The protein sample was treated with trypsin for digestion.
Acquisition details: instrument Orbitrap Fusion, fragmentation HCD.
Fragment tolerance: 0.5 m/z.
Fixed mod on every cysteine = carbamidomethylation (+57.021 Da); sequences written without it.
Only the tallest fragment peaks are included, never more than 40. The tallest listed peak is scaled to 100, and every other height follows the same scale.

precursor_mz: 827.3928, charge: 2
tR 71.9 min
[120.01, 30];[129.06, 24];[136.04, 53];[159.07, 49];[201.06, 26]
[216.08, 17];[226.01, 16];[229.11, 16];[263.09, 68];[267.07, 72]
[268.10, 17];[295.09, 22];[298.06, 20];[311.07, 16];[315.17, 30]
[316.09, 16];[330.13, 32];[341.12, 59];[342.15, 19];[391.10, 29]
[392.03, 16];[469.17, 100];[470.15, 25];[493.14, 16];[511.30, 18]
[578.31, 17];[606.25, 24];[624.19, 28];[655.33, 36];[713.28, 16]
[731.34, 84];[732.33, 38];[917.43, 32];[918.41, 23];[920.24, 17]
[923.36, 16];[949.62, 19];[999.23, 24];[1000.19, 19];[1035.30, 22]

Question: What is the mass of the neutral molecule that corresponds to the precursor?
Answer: The m/z less the proton mass (1.00728), all multiplied by 2, is 1652.771 Da.

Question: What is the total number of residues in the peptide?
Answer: 13 residues in total.

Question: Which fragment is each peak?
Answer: 263.09 (y2 +PF) | 391.10 (y3 +K) | 731.34 (y6 +PGW) | 917.43 (y7 +W) | 295.09 (b2 +MY) | 624.19 (b5 +EEA) | 923.36 (b7 +LW) | 606.25 (b5-H2O) | 267.07 (a2) | 120.01 (immonium F) | 136.04 (immonium Y) | 159.07 (immonium W) | 732.33 (y6 13C) | 918.41 (y7 13C)

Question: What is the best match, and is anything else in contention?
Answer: MYEEALWPGWKPF
Chance of being right: 99%
Also possible: n/a

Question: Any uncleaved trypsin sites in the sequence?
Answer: None.

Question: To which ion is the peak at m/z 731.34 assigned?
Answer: The ion y6 accounts for m/z 731.34: the last 6 residues (PGWKPF), charge 1+.